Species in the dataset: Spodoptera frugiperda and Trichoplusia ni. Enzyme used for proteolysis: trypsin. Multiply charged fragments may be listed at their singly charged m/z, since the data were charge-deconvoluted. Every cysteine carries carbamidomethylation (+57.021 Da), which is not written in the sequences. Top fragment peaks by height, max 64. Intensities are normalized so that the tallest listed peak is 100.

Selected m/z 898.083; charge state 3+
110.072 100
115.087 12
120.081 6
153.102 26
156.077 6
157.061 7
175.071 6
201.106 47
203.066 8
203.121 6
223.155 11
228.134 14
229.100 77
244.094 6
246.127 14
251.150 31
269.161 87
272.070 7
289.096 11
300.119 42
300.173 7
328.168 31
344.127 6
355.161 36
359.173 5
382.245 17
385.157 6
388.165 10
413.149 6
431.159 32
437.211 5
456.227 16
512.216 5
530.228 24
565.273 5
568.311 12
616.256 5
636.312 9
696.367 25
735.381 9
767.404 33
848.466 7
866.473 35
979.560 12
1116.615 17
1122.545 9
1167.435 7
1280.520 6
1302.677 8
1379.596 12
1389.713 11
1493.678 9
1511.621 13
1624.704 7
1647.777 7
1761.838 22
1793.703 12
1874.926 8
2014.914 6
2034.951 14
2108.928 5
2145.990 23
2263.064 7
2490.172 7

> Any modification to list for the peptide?
The answer is no.

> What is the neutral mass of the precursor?
Taking the proton mass 1.00728 off the m/z and then multiplying by 3 gives 2691.227 Da.

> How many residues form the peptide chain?
The peptide has 25 residues.

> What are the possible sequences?
SDPMVQCINEESGEHIVAGAGELHL (firm, 99%)

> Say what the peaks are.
[(110.072, "Imm-H"), (175.071, "a2"), (201.106, "PM-CO internal"), (203.066, "b2"), (228.134, "VQ internal"), (229.100, "PM internal"), (244.094, "NE internal"), (251.150, "y2-H2O"), (269.161, "y2"), (289.096, "QC internal"), (300.119, "b3"), (328.168, "PMV internal"), (344.127, "DPM internal"), (359.173, "MVQ internal"), (382.245, "y3"), (388.165, "VQC internal"), (413.149, "b4-H2O"), (431.159, "b4"), (437.211, "GEHI internal"), (456.227, "PMVQ internal"), (512.216, "b5-H2O"), (530.228, "b5"), (568.311, "y5"), (616.256, "PMVQC internal"), (696.367, "y7"), (767.404, "y8"), (848.466, "y9-H2O"), (866.473, "y9"), (979.560, "y10"), (1116.615, "y11"), (1122.545, "y21-H2O++"), (1302.677, "y13"), (1389.713, "y14"), (1761.838, "y17"), (1874.926, "y18"), (2034.951, "y19"), (2145.990, "y20-NH3"), (2490.172, "y23")]

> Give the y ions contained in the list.
y2, y3, y5, y7, y8, y9, y10, y11, y13, y14, y17, y18, y19 and y23.

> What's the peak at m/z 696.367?
m/z 696.367 = y7; the last 7 residues (GAGELHL), charge 1+.

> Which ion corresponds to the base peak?
m/z 110.072 is due to Imm-H, that is, the immonium ion of histidine.